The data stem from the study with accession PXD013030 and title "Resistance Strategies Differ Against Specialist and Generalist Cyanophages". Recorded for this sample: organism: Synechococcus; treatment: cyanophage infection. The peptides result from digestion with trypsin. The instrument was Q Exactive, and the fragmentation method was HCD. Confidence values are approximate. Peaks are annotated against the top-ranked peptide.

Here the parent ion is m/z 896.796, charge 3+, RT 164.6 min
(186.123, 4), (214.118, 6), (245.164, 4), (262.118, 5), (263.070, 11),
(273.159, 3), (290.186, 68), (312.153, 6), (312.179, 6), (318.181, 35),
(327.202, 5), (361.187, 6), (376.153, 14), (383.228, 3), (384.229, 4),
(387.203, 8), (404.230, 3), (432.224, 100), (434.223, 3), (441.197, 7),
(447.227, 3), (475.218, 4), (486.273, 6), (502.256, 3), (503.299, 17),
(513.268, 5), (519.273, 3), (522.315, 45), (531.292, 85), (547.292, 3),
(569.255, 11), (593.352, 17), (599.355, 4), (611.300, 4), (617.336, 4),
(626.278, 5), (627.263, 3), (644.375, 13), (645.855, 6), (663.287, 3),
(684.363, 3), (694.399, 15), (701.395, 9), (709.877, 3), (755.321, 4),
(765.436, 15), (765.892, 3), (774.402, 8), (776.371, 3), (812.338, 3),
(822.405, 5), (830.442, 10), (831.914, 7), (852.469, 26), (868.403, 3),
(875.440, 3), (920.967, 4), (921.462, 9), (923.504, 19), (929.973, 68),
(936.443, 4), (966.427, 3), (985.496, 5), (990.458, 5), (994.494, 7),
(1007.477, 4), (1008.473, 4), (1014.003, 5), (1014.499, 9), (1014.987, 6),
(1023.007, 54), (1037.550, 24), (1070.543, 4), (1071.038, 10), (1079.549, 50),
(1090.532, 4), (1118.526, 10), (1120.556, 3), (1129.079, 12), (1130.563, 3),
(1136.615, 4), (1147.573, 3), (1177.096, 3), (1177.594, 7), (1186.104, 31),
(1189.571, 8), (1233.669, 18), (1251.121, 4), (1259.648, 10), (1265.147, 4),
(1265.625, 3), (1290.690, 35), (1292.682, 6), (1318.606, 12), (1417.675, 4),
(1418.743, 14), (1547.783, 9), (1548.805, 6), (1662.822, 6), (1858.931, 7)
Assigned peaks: b3 (432.224), b4 (531.292), a2 (290.186), y18^2 (929.973), y20^2 (1023.007), y21^2 (1079.549), y4 (522.315), b2 (318.181), y13 (1290.690), y23^2 (1186.104), y8 (852.469), y10 (1037.550), y9 (923.504), y12 (1233.669), a4 (503.299), y5 (593.352), y6 (694.399), y7 (765.436), y14 (1418.743), b5 (644.375), y22^2 (1129.079), int. PVDEQ (569.255), y24^2 (1259.648), b7 (830.442), y21-NH3^2 (1071.038), y20-NH3^2 (1014.499), b6 (701.395), y18-NH3^2 (921.462), y15 (1547.783), y15^2 (774.402), y19^2 (994.494), y18 (1858.931), int. EPVD (441.197), y16^2 (831.914), y23-NH3^2 (1177.594), y2 (312.179), int. FNV (361.187), int. PVD (312.153), y16 (1662.822), y13^2 (645.855), int. NV (214.118), int. PVDEQG (626.278), y20-H2O^2 (1014.003), y19-H2O^2 (985.496), int. NVL (327.202), int. FN (262.118), y11 (1136.615), y12^2 (617.336), y21-H2O^2 (1070.543), int. NV-CO (186.123), y18-H2O^2 (920.967), y24-NH3^2 (1251.121), y14^2 (709.877), int. TAPI (383.228), y23-H2O^2 (1177.096), y15-NH3^2 (765.892), y10^2 (519.273), b6-NH3 (684.363), a3 (404.230)
Proposed peptide: (cam)-IFNVLGEPVDEQGPVNASATAPIHR (prob. 0.85)
Chemical formula: C118H186N34O38
Theoretical neutral mass: 2687.3667 Da
Matched intensity: 83%
Bond coverage: 21 of 24
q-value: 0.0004
Precursor neutral mass: 2687.366 Da
Order not shown by the fragments: P8-V9, P22-I23, H24-R25